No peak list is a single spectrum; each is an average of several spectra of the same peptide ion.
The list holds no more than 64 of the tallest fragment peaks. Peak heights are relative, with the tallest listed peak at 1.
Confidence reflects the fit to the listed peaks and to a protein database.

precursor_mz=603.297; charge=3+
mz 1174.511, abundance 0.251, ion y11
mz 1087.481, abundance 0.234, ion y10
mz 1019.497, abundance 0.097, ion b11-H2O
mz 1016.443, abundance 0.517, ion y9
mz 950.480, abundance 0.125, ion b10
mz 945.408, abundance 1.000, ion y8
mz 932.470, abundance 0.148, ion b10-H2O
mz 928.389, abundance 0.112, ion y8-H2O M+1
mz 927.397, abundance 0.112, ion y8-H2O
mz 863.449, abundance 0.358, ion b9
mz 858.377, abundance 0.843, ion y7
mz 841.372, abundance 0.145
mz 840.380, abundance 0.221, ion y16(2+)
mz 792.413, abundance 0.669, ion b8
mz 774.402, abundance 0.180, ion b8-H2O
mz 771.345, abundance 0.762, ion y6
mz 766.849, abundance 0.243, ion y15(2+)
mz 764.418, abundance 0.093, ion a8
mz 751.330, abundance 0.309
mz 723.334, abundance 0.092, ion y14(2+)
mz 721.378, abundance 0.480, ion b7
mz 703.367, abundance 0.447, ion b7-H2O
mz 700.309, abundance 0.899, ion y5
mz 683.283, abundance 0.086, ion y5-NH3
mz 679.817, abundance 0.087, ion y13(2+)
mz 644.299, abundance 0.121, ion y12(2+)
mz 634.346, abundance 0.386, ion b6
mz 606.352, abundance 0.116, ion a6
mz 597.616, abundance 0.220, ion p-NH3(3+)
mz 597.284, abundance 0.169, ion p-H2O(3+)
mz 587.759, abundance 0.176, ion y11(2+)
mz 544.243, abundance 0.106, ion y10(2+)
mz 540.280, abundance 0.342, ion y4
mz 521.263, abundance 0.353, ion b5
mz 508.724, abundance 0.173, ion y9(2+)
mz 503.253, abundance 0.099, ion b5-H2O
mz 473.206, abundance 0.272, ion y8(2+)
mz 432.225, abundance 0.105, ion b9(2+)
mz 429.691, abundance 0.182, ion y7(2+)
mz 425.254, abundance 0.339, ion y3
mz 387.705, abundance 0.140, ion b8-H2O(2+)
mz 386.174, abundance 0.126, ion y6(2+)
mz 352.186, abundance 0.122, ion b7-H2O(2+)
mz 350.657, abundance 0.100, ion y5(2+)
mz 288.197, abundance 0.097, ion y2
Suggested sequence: KFSSALSAASSAC(cam)DHIR, very high
Theoretical neutral mass: 1806.8683 Da
From protein: Malate dehydrogenase, cytoplasmic (Q08062)
Organism: Zea mays

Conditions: The sample material stems from Zea mays. Method used for fragmentation: CID.